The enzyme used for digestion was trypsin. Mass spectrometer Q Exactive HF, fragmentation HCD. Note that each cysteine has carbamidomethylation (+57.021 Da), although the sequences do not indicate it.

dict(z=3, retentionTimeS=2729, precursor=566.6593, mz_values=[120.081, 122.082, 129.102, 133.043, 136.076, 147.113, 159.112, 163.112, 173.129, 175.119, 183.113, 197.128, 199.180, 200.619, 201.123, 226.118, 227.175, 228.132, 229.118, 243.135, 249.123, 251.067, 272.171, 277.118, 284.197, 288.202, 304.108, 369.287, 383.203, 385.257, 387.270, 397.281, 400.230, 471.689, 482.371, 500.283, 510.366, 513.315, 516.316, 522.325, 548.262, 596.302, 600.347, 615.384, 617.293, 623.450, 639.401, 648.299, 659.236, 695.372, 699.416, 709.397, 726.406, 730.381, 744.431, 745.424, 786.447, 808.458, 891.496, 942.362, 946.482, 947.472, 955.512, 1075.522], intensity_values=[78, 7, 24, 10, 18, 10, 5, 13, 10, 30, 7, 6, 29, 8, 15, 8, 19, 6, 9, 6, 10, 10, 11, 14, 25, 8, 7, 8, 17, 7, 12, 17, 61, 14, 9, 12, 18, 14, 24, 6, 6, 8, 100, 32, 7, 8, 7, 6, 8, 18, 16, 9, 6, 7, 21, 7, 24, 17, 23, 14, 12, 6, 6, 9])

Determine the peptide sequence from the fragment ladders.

Converting the precursor at m/z 566.6593 (3+) to neutral mass gives 1696.956 Da.

Series: y; read from: C-terminus; start: water plus a proton (19.018):
y1 175.119: +156.101 = R
y3 400.230: +225.111 = a gap, perhaps P + Q
y4 513.315: +113.085 = L/I
y5 600.347: +87.032 = S
y6 699.416: +99.069 = V
y7 786.447: +87.031 = S
y8 946.482: +160.035 = C(+57.02)
y9 1075.522: +129.040 = E
Remainder from the last y ion to MH+: 622.44 = unidentified residues

In the b series, reading runs from the N-terminus and begins at a proton (1.007):
b2 227.175: +226.168 = possibly L/I + L/I
b3 284.197: +57.022 = G
b4 397.281: +113.084 = L/I
b5 510.366: +113.085 = L/I
b6 623.450: +113.084 = L/I

Partial sequence: [gap 226.168]GLLLECSVSL[gap 225.111]R. L is written for L/I.

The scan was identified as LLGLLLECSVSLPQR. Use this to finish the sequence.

LL accounts for the 226.168 gap (calc. 226.168).
PQ accounts for the 225.111 gap (calc. 225.111).
Calculated mass 1696.955 Da; observed 1696.956 Da.

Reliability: 99%
Matched peaks: [(600.347, "y5"), (400.230, "y3"), (175.119, "y1"), (199.180, "a2"), (284.197, "b3"), (786.447, "y7"), (227.175, "b2"), (510.366, "b5"), (383.203, "y3-NH3"), (397.281, "b4"), (699.416, "y6"), (201.123, "internal SL"), (513.315, "y4"), (946.482, "y8"), (173.129, "internal SL-CO"), (133.043, "C(cam) immonium"), (1075.522, "y9"), (482.371, "a5"), (369.287, "a4"), (623.450, "b6"), (226.118, "internal PQ"), (200.619, "y3++"), (183.113, "internal SL-H2O"), (243.135, "internal LE")]